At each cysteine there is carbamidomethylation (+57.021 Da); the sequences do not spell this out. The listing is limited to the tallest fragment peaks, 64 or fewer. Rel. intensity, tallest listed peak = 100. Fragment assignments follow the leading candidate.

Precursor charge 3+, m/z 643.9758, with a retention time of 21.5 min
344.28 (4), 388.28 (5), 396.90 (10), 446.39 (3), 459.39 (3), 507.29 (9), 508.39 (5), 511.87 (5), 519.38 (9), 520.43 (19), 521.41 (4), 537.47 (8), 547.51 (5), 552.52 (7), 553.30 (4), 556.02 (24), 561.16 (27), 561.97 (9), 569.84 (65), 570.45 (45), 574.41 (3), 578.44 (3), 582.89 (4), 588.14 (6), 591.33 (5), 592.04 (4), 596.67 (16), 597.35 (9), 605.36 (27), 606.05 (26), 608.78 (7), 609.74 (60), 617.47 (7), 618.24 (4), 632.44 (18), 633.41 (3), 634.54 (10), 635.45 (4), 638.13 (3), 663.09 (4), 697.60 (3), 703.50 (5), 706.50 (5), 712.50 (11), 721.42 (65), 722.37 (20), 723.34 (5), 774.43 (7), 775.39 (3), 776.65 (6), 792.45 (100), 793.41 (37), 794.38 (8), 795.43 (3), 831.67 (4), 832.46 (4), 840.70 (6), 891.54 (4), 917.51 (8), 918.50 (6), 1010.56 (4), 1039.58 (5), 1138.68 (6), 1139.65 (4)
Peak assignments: 388.28: y3, 519.38: y4, 721.42: y6, 792.45: y7, 396.90: y7^2+, 891.54: y8, 446.39: y8^2+, 712.50: y13^2+, 776.65: y14^2+, 507.29: b4, 1039.58: b9, 520.43: b9^2+, 1138.68: b10, 569.84: b10^2+, 605.36: b11^2+, 706.50: b13^2+, 774.43: y7-18, 722.37: y6 M+1, 793.41: y7 M+1, 1139.65: b10 M+1
Possible peptides: {"YSQKPTYGNVAN[Deamidated]SMNVR": 0.99}
PTMs: deamidation on N12
Elemental formula: C82H128N24O28S
Calculated monoisotopic mass: 1928.9051 Da
Precursor error: +0.3 ppm
Cleavages seen: 7 of 16
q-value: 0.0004
Protein: Proline betaine:corrinoid methyltransferase (mtpB, P0DX09)
Precursor neutral mass: 1928.906 Da
Residues the ladder does not order: Y1-Q3, P5-N9, N12-S13, N15-R17

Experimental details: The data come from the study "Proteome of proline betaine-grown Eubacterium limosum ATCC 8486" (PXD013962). Sampled organism(s): Eubacterium limosum. Anaerobic cultures harvested at OD600 0.45; cryogrinding, RIPA and urea/thiourea lysis, TCA precipitation, trypsin digestion; 2D LC (high-pH C18, 8 fractions, then low-pH C18) on Orbitrap Fusion with CID/ETD ion-trap MS2. Experimental condition: strain: ATCC 8486; material: cells; medium: defined medium with 50 mM proline betaine; treatment: growth substrate proline betaine. The peptides come from proteins digested with trypsin. Mass spectrometer: Orbitrap Fusion. Fragments were measured at unit resolution, so match them within 0.5 m/z.